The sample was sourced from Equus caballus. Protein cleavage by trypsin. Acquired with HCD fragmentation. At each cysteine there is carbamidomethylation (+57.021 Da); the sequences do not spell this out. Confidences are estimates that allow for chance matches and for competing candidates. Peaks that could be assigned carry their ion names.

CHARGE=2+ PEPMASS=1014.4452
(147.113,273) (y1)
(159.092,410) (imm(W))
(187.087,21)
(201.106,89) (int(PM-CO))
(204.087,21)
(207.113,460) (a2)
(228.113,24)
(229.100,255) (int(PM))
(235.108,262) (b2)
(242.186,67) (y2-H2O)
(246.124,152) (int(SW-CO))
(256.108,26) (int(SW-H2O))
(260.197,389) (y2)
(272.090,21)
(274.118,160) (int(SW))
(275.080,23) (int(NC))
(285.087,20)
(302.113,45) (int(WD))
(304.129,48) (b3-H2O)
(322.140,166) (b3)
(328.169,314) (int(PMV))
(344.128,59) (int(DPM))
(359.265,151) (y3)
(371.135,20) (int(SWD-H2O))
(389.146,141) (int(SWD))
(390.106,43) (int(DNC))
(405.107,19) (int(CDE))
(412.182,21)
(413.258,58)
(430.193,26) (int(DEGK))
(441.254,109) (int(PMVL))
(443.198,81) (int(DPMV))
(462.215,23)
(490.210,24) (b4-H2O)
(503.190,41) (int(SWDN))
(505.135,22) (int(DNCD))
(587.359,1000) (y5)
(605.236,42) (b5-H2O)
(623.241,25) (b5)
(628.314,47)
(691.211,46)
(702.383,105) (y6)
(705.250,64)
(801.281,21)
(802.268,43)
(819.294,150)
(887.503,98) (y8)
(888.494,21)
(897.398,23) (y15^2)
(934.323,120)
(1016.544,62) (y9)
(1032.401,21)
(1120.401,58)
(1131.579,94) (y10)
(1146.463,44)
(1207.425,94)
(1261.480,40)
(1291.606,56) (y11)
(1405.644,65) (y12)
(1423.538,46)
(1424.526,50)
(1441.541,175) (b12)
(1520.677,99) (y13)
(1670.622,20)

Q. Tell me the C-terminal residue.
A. It is lysine (K).

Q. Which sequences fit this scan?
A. SFSWDNCDEGKDPMVLK
Reliability: near certain, 99%

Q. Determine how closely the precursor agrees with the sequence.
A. The calculated value is m/z 1014.4455, and the resulting error is -0.3 ppm.

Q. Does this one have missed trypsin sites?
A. Cleavage was missed after K11, for a total of 1.

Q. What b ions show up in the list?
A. b2, b3, b5 and b12.

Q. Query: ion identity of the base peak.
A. For m/z 587.359, the assignment is y5: the last 5 residues (PMVLK), charge 1+.